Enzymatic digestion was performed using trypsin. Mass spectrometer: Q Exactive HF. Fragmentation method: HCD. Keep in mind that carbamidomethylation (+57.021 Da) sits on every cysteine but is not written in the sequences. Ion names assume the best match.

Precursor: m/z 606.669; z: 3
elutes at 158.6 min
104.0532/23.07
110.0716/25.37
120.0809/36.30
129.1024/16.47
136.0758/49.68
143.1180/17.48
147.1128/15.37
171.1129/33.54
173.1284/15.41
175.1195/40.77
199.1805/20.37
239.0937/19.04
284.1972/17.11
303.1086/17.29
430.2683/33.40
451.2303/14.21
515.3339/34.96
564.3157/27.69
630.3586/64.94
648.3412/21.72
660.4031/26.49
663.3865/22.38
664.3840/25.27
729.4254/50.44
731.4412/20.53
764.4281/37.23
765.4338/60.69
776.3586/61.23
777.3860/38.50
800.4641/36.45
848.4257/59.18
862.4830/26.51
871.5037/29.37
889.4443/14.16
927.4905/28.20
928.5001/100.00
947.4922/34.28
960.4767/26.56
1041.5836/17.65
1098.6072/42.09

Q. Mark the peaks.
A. 175.1195 [y1+ +R], 515.3339 [y4+ +LLN], 630.3586 [y5+ +D], 729.4254 [y6+ +V], 800.4641 [y7+ +A], 871.5037 [y8+ +A], 777.3860 [b8+], 848.4257 [b9+ +A], 947.4922 [b10+ +V], 765.4338 [b16++], 284.1972 [LAV internal], 451.2303 [AHEL internal], 110.0716 [immonium H]

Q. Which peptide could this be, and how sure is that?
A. AGPTAHELAVAAVDLLNR 0.99

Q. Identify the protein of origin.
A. Transforming growth factor-beta receptor-associated protein 1 (TGFBRAP1, Q8WUH2), residues 726 to 743.